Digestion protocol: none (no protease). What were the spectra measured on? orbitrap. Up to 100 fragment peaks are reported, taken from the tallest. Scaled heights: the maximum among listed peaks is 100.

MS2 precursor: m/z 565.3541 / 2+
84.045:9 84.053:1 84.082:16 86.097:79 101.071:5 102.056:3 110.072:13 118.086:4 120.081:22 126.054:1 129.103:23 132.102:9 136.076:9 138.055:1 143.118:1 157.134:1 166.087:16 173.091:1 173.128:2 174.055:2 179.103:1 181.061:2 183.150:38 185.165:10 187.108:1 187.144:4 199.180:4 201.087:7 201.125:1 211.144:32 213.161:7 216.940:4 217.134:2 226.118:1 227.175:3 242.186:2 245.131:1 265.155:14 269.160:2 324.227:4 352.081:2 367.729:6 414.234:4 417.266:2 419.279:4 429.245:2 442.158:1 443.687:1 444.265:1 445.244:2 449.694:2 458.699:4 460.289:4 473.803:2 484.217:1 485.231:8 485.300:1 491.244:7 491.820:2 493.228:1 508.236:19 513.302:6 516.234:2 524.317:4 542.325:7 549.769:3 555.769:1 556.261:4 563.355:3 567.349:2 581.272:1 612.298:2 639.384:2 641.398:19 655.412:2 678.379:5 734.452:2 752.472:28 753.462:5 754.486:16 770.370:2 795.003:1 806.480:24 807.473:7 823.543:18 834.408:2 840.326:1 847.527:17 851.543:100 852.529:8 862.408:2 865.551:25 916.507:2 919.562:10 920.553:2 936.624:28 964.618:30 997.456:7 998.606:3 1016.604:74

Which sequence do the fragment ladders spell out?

The uncharged mass of the precursor at m/z 565.3541 (2+) is 1128.694 Da.

Stepping through the y ions from the C-terminus, beginning from water plus a proton (19.018):
y1 166.087: +147.069 = F
y2 265.155: +99.068 = V
y? 563.355: +298.200 = a gap, not read here
y? 678.379: +115.024 = D
y? 806.480: +128.101 = K
y? 919.562: +113.082 = L/I
y? 1016.604: +97.042 = P
Delta mass, final y ion to intact peptide (MH+): 113.10 = L/I

b series (read from the N-terminus; start 1.007, a proton):
b2 211.144: +210.137 = tentatively L/I + P, order unknown
b3 324.227: +113.083 = L/I
b5 567.349: +243.122 = tentatively D + K, or R + S, order unknown
b7 752.472: +185.123 = tentatively G + K, order unknown
b8 865.551: +113.079 = L/I
b9 964.618: +99.067 = V
MH+ less water exceeds the last b ion by 147.07, corresponding to F

The steps fix LPLKD[185.123 Da]LVF, where a mass stands for residues that they leave open. Mass does not tell L from I, so L stands for either.

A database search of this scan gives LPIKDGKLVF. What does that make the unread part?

185.123: GK, 185.116 by calculation
The whole peptide comes to 1128.691 Da, against 1128.694 measured.

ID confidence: 0.99
Peak labels: 84.08 = K-NH3 immonium, 86.10 = L/I immonium, 120.08 = F immonium, 166.09 = y1+, 183.15 = a2+, 185.17 = int LV-CO, 211.14 = b2+, 213.16 = int LV, 242.19 = int IK, 265.16 = y2+, 324.23 = b3+, 367.73 = b7-H2O++, 414.23 = int IKDG, 429.25 = int KDGK, 460.29 = y8++, 473.80 = b9-H2O++, 563.36 = y5+, 567.35 = b5+, 639.38 = int PIKDGK, 678.38 = y6+, 734.45 = b7-H2O+, 752.47 = b7+, 806.48 = y7+, 847.53 = b8-H2O+, 865.55 = b8+, 919.56 = y8+, 936.62 = a9+, 964.62 = b9+, 998.61 = y9-H2O+, 1016.60 = y9+